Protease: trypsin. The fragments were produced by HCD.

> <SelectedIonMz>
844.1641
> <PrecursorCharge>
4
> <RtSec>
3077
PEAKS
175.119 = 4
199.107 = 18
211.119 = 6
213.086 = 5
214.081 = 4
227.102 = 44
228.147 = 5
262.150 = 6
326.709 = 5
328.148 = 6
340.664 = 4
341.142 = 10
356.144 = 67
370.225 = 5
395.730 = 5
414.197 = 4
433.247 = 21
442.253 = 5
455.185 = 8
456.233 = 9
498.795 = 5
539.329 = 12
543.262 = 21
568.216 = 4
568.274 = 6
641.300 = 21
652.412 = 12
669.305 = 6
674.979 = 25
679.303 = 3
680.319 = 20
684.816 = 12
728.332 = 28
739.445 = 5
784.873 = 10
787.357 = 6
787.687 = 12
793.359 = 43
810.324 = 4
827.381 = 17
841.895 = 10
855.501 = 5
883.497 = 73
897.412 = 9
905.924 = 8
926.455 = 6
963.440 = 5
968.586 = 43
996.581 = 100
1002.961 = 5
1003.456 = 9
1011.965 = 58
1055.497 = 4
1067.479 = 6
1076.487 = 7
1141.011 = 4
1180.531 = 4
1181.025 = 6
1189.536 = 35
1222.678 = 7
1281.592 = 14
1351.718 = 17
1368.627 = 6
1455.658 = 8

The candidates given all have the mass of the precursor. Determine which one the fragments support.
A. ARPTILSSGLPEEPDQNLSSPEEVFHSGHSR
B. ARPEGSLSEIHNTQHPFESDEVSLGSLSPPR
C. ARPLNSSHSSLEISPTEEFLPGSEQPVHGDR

(A)
b and y ion matches: 38 for A, 2 for B and 2 for C.

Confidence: secure, 99%
Peaks accounted for:
- b10, 996.581
- b9, 883.497
- PEE internal, 356.144
- y18++, 1011.965
- PE internal, 227.102
- y21+++, 793.359
- a10, 968.586
- y21++, 1189.536
- y13++, 728.332
- y18+++, 674.979
- y5, 543.262
- b9-H2O++, 433.247
- y11++, 641.300
- y6, 680.319
- PT internal, 199.107
- y7, 827.381
- b13, 1351.718
- y11, 1281.592
- b5, 539.329
- b6, 652.412
- y12++, 684.816
- y14++, 784.873
- y15++, 841.895
- PDQ internal, 341.142
- y16-NH3++, 897.412
- y4, 456.233
- y18-NH3++, 1003.456
- y16++, 905.924
- y13, 1455.658
- PDQN internal, 455.185
- y19++, 1076.487
- b12, 1222.678
- y8, 926.455
- y2, 262.150
- y21-NH3++, 1181.025
- y12, 1368.627
- b2-NH3, 211.119
- y19-H2O++, 1067.479
- PDQNL internal, 568.274
- PD internal, 213.086
- b7, 739.445
- b7++, 370.225
- b6++, 326.709
- b2, 228.147
- a9, 855.501
- y18-H2O++, 1002.961
- b9++, 442.253
- y17++, 963.440
- b10++, 498.795
- y9, 1055.497
- y7++, 414.197
- y20++, 1141.011
- y6++, 340.664
- y1, 175.119
- y21-H2O++, 1180.531